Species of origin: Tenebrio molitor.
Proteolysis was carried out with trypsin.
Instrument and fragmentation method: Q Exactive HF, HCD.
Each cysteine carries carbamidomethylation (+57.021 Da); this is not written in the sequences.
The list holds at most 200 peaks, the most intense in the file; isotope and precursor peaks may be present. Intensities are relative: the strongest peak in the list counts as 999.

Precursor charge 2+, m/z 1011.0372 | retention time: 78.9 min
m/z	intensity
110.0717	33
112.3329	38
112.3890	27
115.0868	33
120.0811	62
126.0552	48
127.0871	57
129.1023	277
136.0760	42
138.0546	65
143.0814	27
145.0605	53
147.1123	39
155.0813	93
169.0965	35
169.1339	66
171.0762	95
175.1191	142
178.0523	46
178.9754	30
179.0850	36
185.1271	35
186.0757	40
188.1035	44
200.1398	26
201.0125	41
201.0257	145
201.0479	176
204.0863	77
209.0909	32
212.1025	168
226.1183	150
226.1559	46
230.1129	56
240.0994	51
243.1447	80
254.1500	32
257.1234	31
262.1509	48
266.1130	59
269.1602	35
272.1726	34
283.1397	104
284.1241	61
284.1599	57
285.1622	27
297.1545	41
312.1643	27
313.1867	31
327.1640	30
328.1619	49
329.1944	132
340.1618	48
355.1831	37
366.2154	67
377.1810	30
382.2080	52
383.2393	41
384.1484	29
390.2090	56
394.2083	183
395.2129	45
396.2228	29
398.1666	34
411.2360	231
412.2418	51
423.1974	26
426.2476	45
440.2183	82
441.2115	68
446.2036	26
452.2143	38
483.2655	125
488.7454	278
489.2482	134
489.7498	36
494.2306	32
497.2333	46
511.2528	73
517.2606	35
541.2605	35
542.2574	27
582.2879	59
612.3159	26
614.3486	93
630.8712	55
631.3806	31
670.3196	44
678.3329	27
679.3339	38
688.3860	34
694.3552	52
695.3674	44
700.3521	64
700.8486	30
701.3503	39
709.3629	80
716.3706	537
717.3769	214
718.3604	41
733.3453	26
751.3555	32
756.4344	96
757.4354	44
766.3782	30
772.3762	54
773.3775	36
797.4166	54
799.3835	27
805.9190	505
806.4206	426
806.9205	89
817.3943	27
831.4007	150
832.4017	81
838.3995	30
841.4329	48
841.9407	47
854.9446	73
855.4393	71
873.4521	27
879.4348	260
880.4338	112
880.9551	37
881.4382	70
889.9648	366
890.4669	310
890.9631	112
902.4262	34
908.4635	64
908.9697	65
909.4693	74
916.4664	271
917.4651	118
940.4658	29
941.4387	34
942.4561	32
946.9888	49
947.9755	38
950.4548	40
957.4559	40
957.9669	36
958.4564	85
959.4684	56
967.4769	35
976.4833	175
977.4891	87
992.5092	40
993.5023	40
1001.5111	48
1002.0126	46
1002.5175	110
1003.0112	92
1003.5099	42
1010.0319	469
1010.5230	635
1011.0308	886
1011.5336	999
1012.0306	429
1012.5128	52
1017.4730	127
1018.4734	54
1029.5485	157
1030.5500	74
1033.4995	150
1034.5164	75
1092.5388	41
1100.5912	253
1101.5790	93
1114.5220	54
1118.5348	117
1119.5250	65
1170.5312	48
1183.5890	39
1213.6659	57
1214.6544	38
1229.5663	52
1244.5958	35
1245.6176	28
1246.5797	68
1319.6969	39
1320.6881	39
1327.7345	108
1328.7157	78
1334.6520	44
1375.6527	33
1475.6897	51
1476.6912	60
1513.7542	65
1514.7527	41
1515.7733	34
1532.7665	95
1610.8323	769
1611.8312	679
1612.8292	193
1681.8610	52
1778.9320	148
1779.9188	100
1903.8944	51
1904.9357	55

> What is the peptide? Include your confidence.
KNPAPGENLAICGGSLIGPR
Reliability: firm, 99%

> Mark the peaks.
- precursor^2 13C, 1011.5336
- precursor^2, 1011.0308
- y16, 1610.8323
- y16 13C, 1611.8312
- y16^2, 805.9190
- precursor^2 13C2, 1012.0306
- y16^2 13C, 806.4206
- y18^2, 889.9648
- y18^2 13C, 890.4669
- y9, 916.4664
- y11, 1100.5912
- b4, 411.2360
- y16 13C2, 1612.8292
- b4-NH3, 394.2083
- y10, 1029.5485
- b2-NH3, 226.1183
- y18, 1778.9320
- y1, 175.1191
- y3, 329.1944
- y9 13C, 917.4651
- y18^2 13C2, 890.9631
- precursor-NH3^2, 1002.5175
- y13, 1327.7345
- int. NPA, 283.1397
- y8, 756.4344
- precursor-NH3^2 13C, 1003.0112
- y16^2 13C2, 806.9205
- b2, 243.1447
- y10 13C, 1030.5500
- int. PGENL, 511.2528
- y15, 1513.7542
- int. PGE, 284.1241
- int. PGE-H2O, 266.1130
- int. PGENLA, 582.2879
- y12, 1213.6659
- y16-NH3^2, 797.4166
- b7, 694.3552
- y17, 1681.8610
- b4 13C, 412.2418
- y19^2, 946.9888
- y17^2, 841.4329
- y17^2 13C, 841.9407
- b4-NH3 13C, 395.2129
- y8 13C, 757.4354
- precursor-NH3^2 13C2, 1003.5099
- a4, 383.2393
- y15 13C, 1514.7527
- b10, 992.5092
- int. PAPGE, 452.2143
- y18-H2O^2, 880.9551
- y2, 272.1726
- int. PGEN, 398.1666
- y3-NH3, 312.1643

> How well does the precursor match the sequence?
Theoretical m/z 1011.0335; mass error +3.7 ppm.

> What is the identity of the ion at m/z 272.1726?
For m/z 272.1726, the assignment is y2: the last 2 residues (PR), charge 1+.

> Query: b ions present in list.
b2, b4, b7 and b10.

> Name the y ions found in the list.
y1, y2, y3, y8, y9, y10, y11, y12, y13, y15, y16, y17, y18 and y19.